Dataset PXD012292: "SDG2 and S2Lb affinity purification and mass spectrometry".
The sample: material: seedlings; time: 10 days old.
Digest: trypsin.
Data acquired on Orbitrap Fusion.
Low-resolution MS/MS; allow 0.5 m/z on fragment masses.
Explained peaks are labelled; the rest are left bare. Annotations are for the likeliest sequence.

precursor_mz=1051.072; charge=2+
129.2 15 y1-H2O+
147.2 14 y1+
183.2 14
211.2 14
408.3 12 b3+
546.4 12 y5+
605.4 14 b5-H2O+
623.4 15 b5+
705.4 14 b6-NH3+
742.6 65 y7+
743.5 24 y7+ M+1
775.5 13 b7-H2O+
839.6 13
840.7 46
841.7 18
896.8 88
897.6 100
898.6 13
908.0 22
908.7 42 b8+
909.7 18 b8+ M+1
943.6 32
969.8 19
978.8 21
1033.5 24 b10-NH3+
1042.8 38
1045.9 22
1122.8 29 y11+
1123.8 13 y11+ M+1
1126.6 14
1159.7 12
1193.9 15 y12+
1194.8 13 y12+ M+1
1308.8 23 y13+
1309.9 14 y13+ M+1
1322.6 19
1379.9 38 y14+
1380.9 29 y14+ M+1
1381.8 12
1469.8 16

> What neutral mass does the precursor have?
2100.129 Da [(m/z − 1.00728) × 2].

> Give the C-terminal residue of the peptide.
The residue is lysine (K).

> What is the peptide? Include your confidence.
FIM[+15.9949]NTVADAAPIVPVSAQLK
ID confidence: almost certain
Alternatives: n/a